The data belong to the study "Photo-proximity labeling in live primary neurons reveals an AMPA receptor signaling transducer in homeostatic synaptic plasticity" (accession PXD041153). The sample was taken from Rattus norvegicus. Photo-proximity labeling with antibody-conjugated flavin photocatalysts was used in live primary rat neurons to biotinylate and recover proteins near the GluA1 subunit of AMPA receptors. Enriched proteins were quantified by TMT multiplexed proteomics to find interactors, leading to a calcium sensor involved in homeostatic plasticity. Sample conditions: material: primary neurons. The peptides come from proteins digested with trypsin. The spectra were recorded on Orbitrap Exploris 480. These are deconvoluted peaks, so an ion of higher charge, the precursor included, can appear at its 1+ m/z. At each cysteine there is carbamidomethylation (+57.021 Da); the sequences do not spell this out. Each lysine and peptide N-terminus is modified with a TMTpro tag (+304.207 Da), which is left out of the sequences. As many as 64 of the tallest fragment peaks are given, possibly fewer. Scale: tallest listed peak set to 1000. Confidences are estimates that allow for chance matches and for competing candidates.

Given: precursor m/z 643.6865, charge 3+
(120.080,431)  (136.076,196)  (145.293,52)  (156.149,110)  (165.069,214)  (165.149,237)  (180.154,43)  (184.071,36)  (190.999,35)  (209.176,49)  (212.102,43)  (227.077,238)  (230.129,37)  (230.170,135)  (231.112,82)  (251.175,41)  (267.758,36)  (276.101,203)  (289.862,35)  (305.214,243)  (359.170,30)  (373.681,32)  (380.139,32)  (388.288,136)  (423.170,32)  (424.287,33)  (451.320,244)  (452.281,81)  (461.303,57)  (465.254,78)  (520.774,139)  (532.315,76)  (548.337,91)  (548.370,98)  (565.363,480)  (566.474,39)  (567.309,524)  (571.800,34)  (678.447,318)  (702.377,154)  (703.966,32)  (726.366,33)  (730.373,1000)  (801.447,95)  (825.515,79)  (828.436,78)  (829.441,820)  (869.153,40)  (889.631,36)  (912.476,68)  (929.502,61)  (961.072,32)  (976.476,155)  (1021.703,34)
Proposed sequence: FDYVM[Oxidation]QFLNK [0.99]
Elemental formula: C78[13C]14H139N15[15N]4O23S
Calculated monoisotopic mass: 1928.0363 Da
Precursor error: +0.7 ppm
Share of listed intensity explained: 68%
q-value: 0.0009
Neutral mass: 1928.038 Da
Residues whose order the peaks leave open: none
Fragment matches: y1 +K (451.320); y2 +N (565.363); y3 +L (678.447); y4 +F (825.515); b1 +F (452.281); b2 +D (567.309); b3 +Y (730.373); b4 +V (829.441); b5 +M[Oxidation] (976.476); y2-NH3 (548.337); b5-CH4SO (912.476); a1 (424.287); a3 (702.377); a4 (801.447); internal M[Oxidation]Q (276.101); internal M[Oxidation]QF (423.170); Imm-F (120.080); Imm-Y (136.076); cleaved tag (305.214)